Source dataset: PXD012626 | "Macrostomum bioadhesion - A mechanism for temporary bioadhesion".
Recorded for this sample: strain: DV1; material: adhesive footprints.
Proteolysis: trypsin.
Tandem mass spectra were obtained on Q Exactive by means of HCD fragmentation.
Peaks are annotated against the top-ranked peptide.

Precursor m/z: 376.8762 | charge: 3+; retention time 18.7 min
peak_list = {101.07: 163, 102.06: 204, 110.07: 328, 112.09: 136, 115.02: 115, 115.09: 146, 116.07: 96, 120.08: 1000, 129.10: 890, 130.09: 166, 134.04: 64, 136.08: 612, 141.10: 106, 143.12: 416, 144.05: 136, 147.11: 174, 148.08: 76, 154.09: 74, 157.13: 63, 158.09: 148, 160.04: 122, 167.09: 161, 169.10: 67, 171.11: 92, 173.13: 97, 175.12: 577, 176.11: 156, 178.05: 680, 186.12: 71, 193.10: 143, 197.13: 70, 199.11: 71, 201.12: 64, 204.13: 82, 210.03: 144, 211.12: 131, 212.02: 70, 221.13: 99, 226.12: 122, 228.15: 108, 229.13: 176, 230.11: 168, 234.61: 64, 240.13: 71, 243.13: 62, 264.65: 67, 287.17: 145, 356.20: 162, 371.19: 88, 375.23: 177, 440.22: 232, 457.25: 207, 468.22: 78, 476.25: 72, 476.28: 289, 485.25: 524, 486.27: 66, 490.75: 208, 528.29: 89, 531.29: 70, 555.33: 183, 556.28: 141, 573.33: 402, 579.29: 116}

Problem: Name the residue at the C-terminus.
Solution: Arginine (R).

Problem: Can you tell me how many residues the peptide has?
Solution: Residues: 10.

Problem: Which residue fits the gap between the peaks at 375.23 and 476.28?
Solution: The spacing of 101.05 matches threonine (T), whose residue mass is 101.05.

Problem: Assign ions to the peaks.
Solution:
175.12	y1 +R
375.23	y3 +SL
476.28	y4 +T
573.33	y5 +P
287.17	y5++
228.15	b2 +AR
356.20	b3 +Q
485.25	b4 +E
243.13	b4++
556.28	b5 +A
158.09	y1-NH3
555.33	y5-H2O
211.12	b2-NH3
468.22	b4-NH3
234.61	b4-NH3++
457.25	a4
528.29	a5
101.07	Q immonium
102.06	E immonium
112.09	R-NH3 immonium

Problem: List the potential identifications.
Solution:
- ARQEAPTSLR (confidence 0.99)

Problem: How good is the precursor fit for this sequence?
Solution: Taking 376.8755 as the calculated m/z, the error equals +1.8 ppm.

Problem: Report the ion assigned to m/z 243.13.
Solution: m/z 243.13 corresponds to b4++, i.e. the first 4 residues (ARQE), charge 2+.

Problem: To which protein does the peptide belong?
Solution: DM10 domain-containing protein (A0A1I8GUN8), residues 247 to 256; it is shared, with other genes numbering 3.

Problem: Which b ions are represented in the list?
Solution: b2, b3, b4 and b5.